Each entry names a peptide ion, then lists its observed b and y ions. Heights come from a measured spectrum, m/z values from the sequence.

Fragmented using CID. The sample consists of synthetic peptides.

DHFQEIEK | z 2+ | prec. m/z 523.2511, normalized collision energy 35
- 793.409 | 999 (y6)
- 465.738 | 791 (y7(2+))
- 253.093 | 645 (b2)
- 400.162 | 250 (b3)
- 646.341 | 208 (y5)
- 657.263 | 166 (b5)
- 899.389 | 166 (b7)
- 389.239 | 146 (y3)
- 770.347 | 125 (b6)
- 276.155 | 83 (y2)
- 323.674 | 62 (y5(2+))
- 450.198 | 42 (b7(2+))

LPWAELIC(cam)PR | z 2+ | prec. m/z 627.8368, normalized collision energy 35
- 571.295 | 999 (y9(2+))
- 787.413 | 440 (y6)
- 858.450 | 440 (y7)
- 432.202 | 380 (y3)
- 545.286 | 350 (y4)
- 1044.530 | 300 (y8)
- 658.370 | 290 (y5)
- 710.387 | 190 (b6)
- 597.303 | 170 (b5)
- 522.768 | 150 (y8(2+))
- 823.471 | 150 (b7)
- 272.172 | 100 (y2)
- 468.261 | 90 (b4)
- 397.223 | 80 (b3)
- 983.502 | 50 (b8)
- 211.144 | 40 (b2)
- 1141.582 | 20 (y9)
- 429.729 | 10 (y7(2+))

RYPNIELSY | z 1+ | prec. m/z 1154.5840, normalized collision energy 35
- 773.394 | 999 (b6)
- 973.510 | 450 (b8)
- 886.478 | 170 (b7)
- 531.267 | 150 (b4)
- 835.420 | 150 (y7)
- 998.483 | 120 (y8)
- 644.352 | 100 (b5)
- 417.224 | 20 (b3)
- 624.324 | 10 (y5)
- 738.367 | 10 (y6)

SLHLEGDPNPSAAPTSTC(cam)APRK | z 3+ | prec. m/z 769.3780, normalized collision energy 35
- 1017.515 | 999 (y9)
- 777.888 | 891 (y15(2+))
- 752.357 | 702 (b7)
- 984.976 | 675 (y19(2+))
- 928.434 | 648 (y18(2+))
- 863.912 | 486 (y17(2+))
- 672.340 | 378 (y13(2+))
- 963.453 | 270 (b9)
- 509.261 | 256 (y9(2+))
- 580.309 | 229 (b5)
- 645.310 | 202 (b13(2+))
- 1088.552 | 202 (y10)
- 1289.612 | 162 (b13)
- 338.182 | 148 (b3)
- 451.266 | 108 (b4)
- 544.779 | 94 (y10(2+))
- 732.382 | 94 (y6)
- 819.414 | 94 (y7)
- 920.462 | 94 (y8)
- 609.791 | 81 (b12(2+))
- 637.330 | 81 (b6)
- 835.402 | 81 (y16(2+))
- 1159.589 | 81 (y11)
- 574.273 | 67 (b11(2+))
- 631.334 | 67 (y5)
- 1218.575 | 54 (b12)
- 1343.674 | 54 (y13)
- 400.267 | 40 (y3)
- 530.757 | 40 (b10(2+))
- 729.362 | 40 (y14(2+))
- 1053.505 | 40 (y20(2+))
- 471.304 | 27 (y4)
- 482.230 | 27 (b9(2+))
- 693.836 | 27 (b14(2+))
- 744.360 | 27 (b15(2+))
- 953.934 | 27 (b19(2+))
- 1080.511 | 27 (b21(2+))
- 1246.621 | 27 (y12)
- 460.735 | 13 (y8(2+))
- 623.814 | 13 (y12(2+))
- 849.410 | 13 (b8)
- 918.415 | 13 (b18(2+))
- 1147.538 | 13 (b11)

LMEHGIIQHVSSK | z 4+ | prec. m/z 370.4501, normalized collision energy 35
- 456.269 | 999 (y8(2+))
- 412.223 | 260 (y11(3+))
- 353.852 | 150 (b9(3+))
- 399.727 | 50 (y7(2+))
- 553.309 | 50 (y10(2+))
- 321.177 | 40 (y3)
- 484.780 | 40 (y9(2+))
- 530.274 | 40 (b9(2+))
- 420.245 | 30 (y4)
- 245.132 | 20 (b2)
- 256.120 | 20 (b4(2+))
- 343.185 | 20 (y6(2+))
- 386.874 | 20 (b10(3+))
- 279.156 | 10 (y5(2+))
- 284.631 | 10 (b5(2+))
- 455.903 | 10 (y12(3+))
- 557.304 | 10 (y5)

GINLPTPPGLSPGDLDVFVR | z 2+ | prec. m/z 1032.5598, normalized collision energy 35
- 734.893 | 999 (y14(2+))
- 1468.779 | 819 (y14)
- 833.944 | 794 (y16(2+))
- 1104.568 | 628 (y10)
- 1666.880 | 563 (y16)
- 1017.536 | 448 (y9)
- 960.551 | 295 (b10)
- 890.486 | 282 (y17(2+))
- 520.324 | 154 (y4)
- 748.435 | 154 (y6)
- 596.340 | 141 (b6)
- 1371.727 | 128 (y13)
- 947.507 | 102 (y18(2+))
- 1047.583 | 102 (b11)
- 398.240 | 90 (b4)
- 1274.674 | 90 (y12)
- 1569.827 | 77 (y15)
- 421.256 | 64 (y3)
- 635.351 | 51 (y5)
- 1217.652 | 51 (y11)
- 1316.684 | 51 (b14)
- 686.367 | 38 (y13(2+))
- 920.484 | 38 (y8)
- 1544.796 | 38 (b16)
- 1643.864 | 38 (b17)
- 495.293 | 26 (b5)
- 790.446 | 26 (b8)
- 847.467 | 26 (b9)
- 1429.769 | 26 (b15)
- 1890.001 | 26 (b19)
- 785.417 | 13 (y15(2+))
- 863.462 | 13 (y7)

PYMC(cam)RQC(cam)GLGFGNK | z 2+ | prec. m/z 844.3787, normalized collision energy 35
- 836.354 | 999 (b6)
- 1166.490 | 649 (b9)
- 714.321 | 340 (y12(2+))
- 522.267 | 320 (y5)
- 1370.580 | 300 (b11)
- 795.852 | 240 (y13(2+))
- 1223.512 | 230 (b10)
- 692.373 | 210 (y7)
- 771.326 | 190 (b13(2+))
- 1427.602 | 170 (b12)
- 708.296 | 150 (b5)
- 996.385 | 150 (b7)
- 1053.406 | 140 (b8)
- 318.177 | 110 (y3)
- 465.246 | 100 (y4)
- 1296.594 | 100 (y11)
- 1136.563 | 70 (y10)
- 261.156 | 60 (y2)
- 583.749 | 60 (b9(2+))
- 612.260 | 60 (b10(2+))
- 635.351 | 60 (y6)
- 648.800 | 60 (y11(2+))
- 852.403 | 50 (y8)
- 392.164 | 40 (b3)
- 685.794 | 40 (b11(2+))
- 980.462 | 40 (y9)
- 552.195 | 30 (b4)
- 1541.645 | 30 (b13)
- 490.735 | 20 (y9(2+))
- 527.207 | 20 (b8(2+))

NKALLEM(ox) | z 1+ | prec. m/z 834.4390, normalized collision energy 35
- 669.393 | 999 (b6)
- 540.350 | 799 (b5)
- 427.266 | 420 (b4)
- 592.301 | 220 (y5)
- 521.264 | 160 (y4)
- 408.180 | 130 (y3)
- 720.396 | 90 (y6)
- 314.182 | 70 (b3)
- 243.145 | 50 (b2)
- 295.096 | 50 (y2)

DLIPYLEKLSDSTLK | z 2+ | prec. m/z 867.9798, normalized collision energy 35
- 697.382 | 999 (y12(2+))
- 1393.757 | 270 (y12)
- 753.924 | 100 (y13(2+))
- 448.277 | 80 (y4)
- 810.466 | 70 (y14(2+))
- 1287.683 | 70 (b11)
- 1020.557 | 60 (y9)
- 763.420 | 50 (y7)
- 650.336 | 40 (y6)
- 891.515 | 40 (y8)
- 1133.641 | 40 (y10)
- 567.324 | 20 (y10(2+))
- 844.445 | 20 (b7)
- 1085.624 | 20 (b9)
- 563.304 | 10 (y5)
- 648.856 | 10 (y11(2+))
- 715.403 | 10 (b6)
- 1296.705 | 10 (y11)

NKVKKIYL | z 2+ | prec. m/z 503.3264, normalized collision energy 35
- 763.508 | 999 (y6)
- 437.779 | 932 (b7(2+))
- 664.439 | 716 (y5)
- 446.305 | 616 (y7(2+))
- 711.488 | 433 (b6)
- 342.214 | 416 (b3)
- 295.165 | 350 (y2)
- 243.145 | 283 (b2)
- 536.344 | 233 (y4)
- 470.309 | 133 (b4)
- 598.404 | 117 (b5)
- 356.247 | 67 (b6(2+))
- 874.551 | 50 (b7)
- 408.249 | 33 (y3)
- 382.257 | 17 (y6(2+))

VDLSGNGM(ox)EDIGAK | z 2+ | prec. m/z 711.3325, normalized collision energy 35
- 604.285 | 999 (y12(2+))
- 1007.446 | 724 (y10)
- 1094.478 | 624 (y11)
- 836.382 | 537 (y8)
- 275.171 | 312 (y3)
- 950.425 | 250 (y9)
- 1147.494 | 237 (b11)
- 547.743 | 225 (y11(2+))
- 388.255 | 212 (y4)
- 1034.410 | 162 (b10)
- 586.283 | 150 (b6)
- 632.325 | 137 (y6)
- 661.798 | 125 (y13(2+))
- 415.219 | 112 (b4)
- 503.282 | 100 (y5)
- 779.360 | 100 (y7)
- 1275.552 | 87 (b13)
- 328.187 | 75 (b3)
- 472.240 | 50 (b5)
- 1207.562 | 50 (y12)
- 504.227 | 37 (y10(2+))
- 790.340 | 37 (b8)
- 919.383 | 37 (b9)
- 1204.515 | 37 (b12)
- 218.150 | 25 (y2)
- 215.103 | 12 (b2)
- 643.305 | 12 (b7)

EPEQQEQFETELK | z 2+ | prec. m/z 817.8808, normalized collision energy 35
- 1023.499 | 999 (y8)
- 766.398 | 886 (y6)
- 619.330 | 661 (y5)
- 894.457 | 661 (y7)
- 490.287 | 619 (y4)
- 1151.558 | 549 (y9)
- 753.360 | 338 (y12(2+))
- 640.312 | 295 (y10(2+))
- 389.239 | 197 (y3)
- 704.833 | 197 (y11(2+))
- 260.197 | 155 (y2)
- 512.253 | 98 (y8(2+))
- 1279.616 | 84 (y10)
- 576.283 | 70 (y9(2+))
- 612.262 | 56 (b5)
- 869.364 | 56 (b7)
- 1016.432 | 56 (b8)
- 1488.649 | 56 (b12)
- 356.145 | 42 (b3)
- 383.703 | 42 (y6(2+))
- 741.305 | 42 (b6)
- 1145.475 | 42 (b9)
- 1375.565 | 42 (b11)
- 1246.522 | 28 (b10)
- 1408.659 | 28 (y11)
- 447.732 | 14 (y7(2+))
- 484.204 | 14 (b4)

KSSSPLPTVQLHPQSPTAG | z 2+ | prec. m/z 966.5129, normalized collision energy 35
- 1275.706 | 999 (b12)
- 657.320 | 539 (y7)
- 928.997 | 480 (b18(2+))
- 1332.691 | 470 (y13)
- 794.379 | 340 (y8)
- 600.335 | 190 (b6)
- 1138.647 | 160 (b11)
- 897.504 | 150 (b9)
- 1542.828 | 140 (y15)
- 902.465 | 130 (y18(2+))
- 815.433 | 120 (y16(2+))
- 907.463 | 120 (y9)
- 893.478 | 100 (b17(2+))
- 345.177 | 90 (y4)
- 432.209 | 90 (y5)
- 1035.522 | 90 (y10)
- 771.917 | 70 (y15(2+))
- 858.949 | 60 (y17(2+))
- 1500.817 | 60 (b14)
- 798.436 | 50 (b8)
- 1025.563 | 50 (b10)
- 1134.590 | 50 (y11)
- 666.849 | 40 (y13(2+))
- 842.954 | 40 (b16(2+))
- 1587.849 | 40 (b15)
- 1235.638 | 30 (y12)
- 390.198 | 20 (b4)
- 454.235 | 20 (y9(2+))
- 513.285 | 20 (b10(2+))
- 560.267 | 20 (y6)
- 638.356 | 20 (b12(2+))
- 686.883 | 20 (b13(2+))
- 723.391 | 20 (y14(2+))
- 1372.758 | 20 (b13)
- 1445.775 | 20 (y14)
- 1629.859 | 20 (y16)
- 697.388 | 10 (b7)

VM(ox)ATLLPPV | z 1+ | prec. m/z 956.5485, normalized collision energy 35
- 645.364 | 999 (b6)
- 312.192 | 390 (y3)
- 742.417 | 60 (b7)
- 532.280 | 50 (b5)
- 425.276 | 40 (y4)
- 839.470 | 10 (b8)